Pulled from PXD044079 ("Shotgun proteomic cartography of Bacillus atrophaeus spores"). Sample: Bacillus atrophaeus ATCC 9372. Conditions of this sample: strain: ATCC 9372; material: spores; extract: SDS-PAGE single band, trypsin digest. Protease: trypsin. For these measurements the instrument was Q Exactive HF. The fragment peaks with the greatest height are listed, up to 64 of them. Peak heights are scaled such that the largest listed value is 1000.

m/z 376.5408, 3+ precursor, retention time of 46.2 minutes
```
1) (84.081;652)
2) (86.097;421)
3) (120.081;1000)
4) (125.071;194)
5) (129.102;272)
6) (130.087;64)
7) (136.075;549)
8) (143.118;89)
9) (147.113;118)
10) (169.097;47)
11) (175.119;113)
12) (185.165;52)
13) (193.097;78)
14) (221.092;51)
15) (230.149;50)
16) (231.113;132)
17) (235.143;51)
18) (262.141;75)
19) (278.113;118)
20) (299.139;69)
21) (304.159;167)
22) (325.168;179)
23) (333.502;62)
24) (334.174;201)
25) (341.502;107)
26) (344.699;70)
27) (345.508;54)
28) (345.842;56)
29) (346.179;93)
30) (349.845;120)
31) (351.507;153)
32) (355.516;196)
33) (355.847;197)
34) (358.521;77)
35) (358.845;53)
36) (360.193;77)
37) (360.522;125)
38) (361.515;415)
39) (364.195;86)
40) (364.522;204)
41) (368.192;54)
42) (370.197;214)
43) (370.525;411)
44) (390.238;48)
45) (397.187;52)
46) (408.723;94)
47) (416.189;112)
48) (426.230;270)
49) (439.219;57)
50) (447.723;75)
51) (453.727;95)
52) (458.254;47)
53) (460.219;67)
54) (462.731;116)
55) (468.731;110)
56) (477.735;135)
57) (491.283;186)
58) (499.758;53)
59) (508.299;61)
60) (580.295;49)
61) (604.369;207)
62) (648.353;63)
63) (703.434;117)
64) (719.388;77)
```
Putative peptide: FGGYVLTKDK (confident, 99%)
Modifications: none | Monoisotopic mass: 1126.6023 Da | Bond coverage: 6 of 9 | Protein match: Phosphoglucosamine mutase (glmM, A0ABN3ZIP0) | Protein positions: 29-38 | Species: Bacillus atrophaeus | Residues the ladder does not order: F1-Y4
Ions assigned:
ion	m/z
immonium K-17	84.081
immonium L/I	86.097
immonium F	120.081
y1-18	129.102
y1-17	130.087
immonium Y	136.075
y1	147.113
y2	262.141
internal-GGY	278.113
y3	390.238
y4	491.283
y5	604.369
y6	703.434